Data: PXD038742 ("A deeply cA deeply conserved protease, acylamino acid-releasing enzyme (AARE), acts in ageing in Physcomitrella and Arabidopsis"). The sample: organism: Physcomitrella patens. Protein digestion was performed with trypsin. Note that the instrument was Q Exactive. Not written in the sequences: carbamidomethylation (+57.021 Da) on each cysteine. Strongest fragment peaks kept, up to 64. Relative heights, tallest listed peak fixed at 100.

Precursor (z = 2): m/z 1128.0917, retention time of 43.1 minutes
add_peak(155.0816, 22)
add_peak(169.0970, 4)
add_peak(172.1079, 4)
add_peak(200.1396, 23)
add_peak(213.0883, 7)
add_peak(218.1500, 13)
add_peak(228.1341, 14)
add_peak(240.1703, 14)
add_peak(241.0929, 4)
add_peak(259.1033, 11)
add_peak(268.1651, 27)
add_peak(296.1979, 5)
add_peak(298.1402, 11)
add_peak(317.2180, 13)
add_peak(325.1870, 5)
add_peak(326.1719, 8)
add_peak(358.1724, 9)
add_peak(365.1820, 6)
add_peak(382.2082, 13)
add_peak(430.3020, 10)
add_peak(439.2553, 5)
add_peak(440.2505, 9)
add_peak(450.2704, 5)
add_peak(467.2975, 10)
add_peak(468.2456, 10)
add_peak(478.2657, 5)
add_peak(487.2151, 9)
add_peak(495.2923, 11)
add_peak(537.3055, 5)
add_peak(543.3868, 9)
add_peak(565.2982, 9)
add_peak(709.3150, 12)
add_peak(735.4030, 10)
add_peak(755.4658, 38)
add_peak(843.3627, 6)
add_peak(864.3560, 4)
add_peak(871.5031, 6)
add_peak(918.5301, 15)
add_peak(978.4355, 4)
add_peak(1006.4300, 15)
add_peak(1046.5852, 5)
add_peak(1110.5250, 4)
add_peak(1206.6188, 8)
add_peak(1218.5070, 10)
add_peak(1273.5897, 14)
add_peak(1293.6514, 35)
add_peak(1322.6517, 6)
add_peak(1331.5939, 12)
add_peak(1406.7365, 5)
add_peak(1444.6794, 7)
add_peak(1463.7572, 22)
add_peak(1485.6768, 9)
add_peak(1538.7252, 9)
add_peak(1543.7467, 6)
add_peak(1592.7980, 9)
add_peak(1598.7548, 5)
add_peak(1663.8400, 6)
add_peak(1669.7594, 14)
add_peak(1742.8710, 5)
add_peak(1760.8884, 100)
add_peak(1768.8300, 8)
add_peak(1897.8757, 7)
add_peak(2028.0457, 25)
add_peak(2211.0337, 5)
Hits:
  NLPGLPAEGISCQYPDIIVAK [0.99]
Modifications: only the fixed ones | Formula: C101H163N25O31S | Calculated mass: 2254.1668 Da | Bonds covered: 17 of 20 | From protein: DNA-directed RNA polymerases I and III subunit RPAC1 (LOC112282448, A9T5P0) | Residues: 200-220 | Measured neutral mass: 2254.169 Da | Residues whose order the peaks leave open: N1-L2, P15-D16, A20-K21
Assignments: 155.0816 is internal PG | 169.0970 is internal PA | 200.1396 is a2 | 213.0883 is internal PD | 218.1500 is y2 | 228.1341 is b2 | 268.1651 is internal LPG | 298.1402 is internal PAE | 317.2180 is y3 | 325.1870 is b3 | 326.1719 is internal PDI | 365.1820 is b4-NH3 | 382.2082 is b4 | 430.3020 is y4 | 439.2553 is internal PDII | 467.2975 is a5 | 468.2456 is internal PAEGI | 478.2657 is b5-NH3 | 495.2923 is b5 | 543.3868 is y5 | 565.2982 is internal PGLPAE | 755.4658 is y7 | 918.5301 is y8 | 1046.5852 is y9 | 1206.6188 is y10 | 1293.6514 is y11 | 1406.7365 is y12 | 1463.7572 is y13 | 1592.7980 is y14 | 1663.8400 is y15 | 1742.8710 is y16-H2O | 1760.8884 is y16 | 2028.0457 is y19